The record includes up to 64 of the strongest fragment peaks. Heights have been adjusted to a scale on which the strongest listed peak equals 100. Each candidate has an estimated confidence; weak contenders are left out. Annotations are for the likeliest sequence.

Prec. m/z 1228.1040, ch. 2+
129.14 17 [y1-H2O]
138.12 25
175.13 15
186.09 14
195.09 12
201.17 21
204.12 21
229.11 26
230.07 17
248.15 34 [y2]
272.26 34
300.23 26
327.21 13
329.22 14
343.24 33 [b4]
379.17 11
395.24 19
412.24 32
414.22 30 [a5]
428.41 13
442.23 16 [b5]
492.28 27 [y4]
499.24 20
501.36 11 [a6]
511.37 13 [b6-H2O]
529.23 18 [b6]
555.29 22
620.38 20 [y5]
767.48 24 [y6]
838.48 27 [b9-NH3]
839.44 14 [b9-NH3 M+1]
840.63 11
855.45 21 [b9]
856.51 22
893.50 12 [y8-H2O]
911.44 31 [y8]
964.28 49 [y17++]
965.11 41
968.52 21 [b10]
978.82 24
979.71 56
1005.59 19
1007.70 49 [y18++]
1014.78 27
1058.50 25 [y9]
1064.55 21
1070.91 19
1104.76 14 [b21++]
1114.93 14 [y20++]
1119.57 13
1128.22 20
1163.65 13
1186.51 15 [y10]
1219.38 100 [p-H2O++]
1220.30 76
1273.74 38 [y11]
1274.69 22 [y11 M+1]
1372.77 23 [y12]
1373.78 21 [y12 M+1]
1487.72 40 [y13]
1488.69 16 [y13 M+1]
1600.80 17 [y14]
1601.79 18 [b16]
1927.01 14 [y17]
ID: LGGDVSPTQIDVSQFGSFKEDTK (confident, 99%)
Modified residues: none; Elemental formula: C107H167N27O39; Theoretical neutral mass: 2454.1914 Da; Source protein: Microtubule-associated protein 1B (Map1b, P14873); Position in protein: 1492-1514; Precursor neutral mass: 2454.193 Da; Order not fixed by the main ion series: L1-G3, P7-Q9, E20-D21, T22-K23

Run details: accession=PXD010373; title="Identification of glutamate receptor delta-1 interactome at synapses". The sample originates from Mus musculus. Conditions of this sample: strain: Swiss; material: brain synaptic membrane fraction; time: postnatal day 15; extract: immunoprecipitation, on-bead tryptic digest. Cleavage enzyme: trypsin. Data were collected with HCD fragmentation on Orbitrap Fusion Lumos. Fragments were measured at unit resolution, so match them within 0.5 m/z.